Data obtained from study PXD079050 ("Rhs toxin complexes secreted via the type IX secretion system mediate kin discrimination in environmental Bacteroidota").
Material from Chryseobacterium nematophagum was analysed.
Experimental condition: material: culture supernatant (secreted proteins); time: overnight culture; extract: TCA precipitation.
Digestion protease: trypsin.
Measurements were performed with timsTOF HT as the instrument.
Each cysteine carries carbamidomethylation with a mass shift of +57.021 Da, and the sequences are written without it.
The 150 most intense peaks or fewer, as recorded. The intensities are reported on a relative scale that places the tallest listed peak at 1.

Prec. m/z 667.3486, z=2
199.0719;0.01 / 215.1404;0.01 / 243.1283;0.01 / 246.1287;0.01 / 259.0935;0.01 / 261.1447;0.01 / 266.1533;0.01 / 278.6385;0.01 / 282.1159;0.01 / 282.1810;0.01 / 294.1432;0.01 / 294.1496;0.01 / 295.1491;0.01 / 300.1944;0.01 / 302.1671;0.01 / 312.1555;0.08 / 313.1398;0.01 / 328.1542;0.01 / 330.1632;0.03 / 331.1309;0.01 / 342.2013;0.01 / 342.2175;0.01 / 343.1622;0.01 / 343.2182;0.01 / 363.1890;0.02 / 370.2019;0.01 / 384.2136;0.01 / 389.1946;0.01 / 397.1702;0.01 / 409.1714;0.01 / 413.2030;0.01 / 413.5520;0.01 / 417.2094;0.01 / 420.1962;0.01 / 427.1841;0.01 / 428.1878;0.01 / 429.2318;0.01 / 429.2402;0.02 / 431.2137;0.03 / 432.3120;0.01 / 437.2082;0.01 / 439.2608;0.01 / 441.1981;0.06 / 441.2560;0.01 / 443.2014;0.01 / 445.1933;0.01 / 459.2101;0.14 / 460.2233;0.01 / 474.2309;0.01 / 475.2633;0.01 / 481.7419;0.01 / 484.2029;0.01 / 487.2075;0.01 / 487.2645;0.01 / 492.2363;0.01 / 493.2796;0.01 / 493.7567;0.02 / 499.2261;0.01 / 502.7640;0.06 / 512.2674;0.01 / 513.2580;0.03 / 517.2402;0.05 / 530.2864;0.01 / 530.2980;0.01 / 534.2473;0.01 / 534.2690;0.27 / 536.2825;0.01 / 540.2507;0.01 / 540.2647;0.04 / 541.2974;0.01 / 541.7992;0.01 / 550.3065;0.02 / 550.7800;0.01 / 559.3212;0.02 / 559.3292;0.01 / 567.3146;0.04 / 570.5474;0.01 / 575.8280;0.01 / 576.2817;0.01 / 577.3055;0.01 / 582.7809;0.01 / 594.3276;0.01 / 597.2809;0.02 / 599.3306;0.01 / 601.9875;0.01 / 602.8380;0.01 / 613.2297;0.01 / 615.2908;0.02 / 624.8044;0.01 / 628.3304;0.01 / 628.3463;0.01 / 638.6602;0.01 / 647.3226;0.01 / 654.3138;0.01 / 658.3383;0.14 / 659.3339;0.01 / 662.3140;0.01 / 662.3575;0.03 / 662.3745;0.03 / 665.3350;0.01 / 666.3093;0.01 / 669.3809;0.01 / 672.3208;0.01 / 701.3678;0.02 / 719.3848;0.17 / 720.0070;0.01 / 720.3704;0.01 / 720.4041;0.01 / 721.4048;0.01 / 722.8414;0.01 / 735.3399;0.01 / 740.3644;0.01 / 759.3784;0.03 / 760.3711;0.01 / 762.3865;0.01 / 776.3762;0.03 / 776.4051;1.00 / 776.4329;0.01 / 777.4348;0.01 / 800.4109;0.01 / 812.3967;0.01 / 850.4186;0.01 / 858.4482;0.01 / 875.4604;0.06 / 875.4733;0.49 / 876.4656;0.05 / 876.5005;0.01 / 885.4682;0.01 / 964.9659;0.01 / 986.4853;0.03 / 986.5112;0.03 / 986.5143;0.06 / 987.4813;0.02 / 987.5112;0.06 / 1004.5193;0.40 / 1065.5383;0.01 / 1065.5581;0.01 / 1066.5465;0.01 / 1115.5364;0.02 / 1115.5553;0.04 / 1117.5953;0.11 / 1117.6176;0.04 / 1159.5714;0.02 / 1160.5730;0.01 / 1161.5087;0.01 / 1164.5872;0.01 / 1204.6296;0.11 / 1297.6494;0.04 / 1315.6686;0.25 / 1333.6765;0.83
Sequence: ESIEVGGKPFDR
Probability correct: 99%
Other candidates: -
Modified residues: none | Chemical formula: C58H92N16O20 | Theoretical neutral mass: 1332.6674 Da | Precursor error: +11.4 ppm | Intensity explained: 73% | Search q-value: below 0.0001 | Measured neutral mass: 1332.683 Da | Order not shown by the fragments: F10-D11
Fragment annotation: 199.0719: b2-H2O; 302.1671: a3; 312.1555: b3-H2O; 330.1632: b3; 342.2013: internal IEV; 343.1622: internal EVGG; 429.2318: internal SIEV; 429.2402: y8-H2O++; 431.2137: a4; 437.2082: y3; 441.1981: b4-H2O; 459.2101: b4; 493.7567: y9-H2O++; 502.7640: y9++; 517.2402: y4-NH3; 534.2690: y4; 540.2647: b5-H2O; 550.3065: y10-H2O++; 550.7800: y10-NH3++; 597.2809: b6-H2O; 615.2908: b6; 654.3138: b7-H2O; 658.3383: p-H2O++; 662.3575: y5; 672.3208: b7; 701.3678: y6-H2O; 719.3848: y6; 759.3784: y7-NH3; 776.4051: y7; 800.4109: b8; 858.4482: y8-NH3; 875.4733: y8; 986.5112: y9-H2O; 1004.5193: y9; 1117.5953: y10; 1159.5714: b11; 1160.5730: b11 M+1; 1204.6296: y11; 1333.6765: p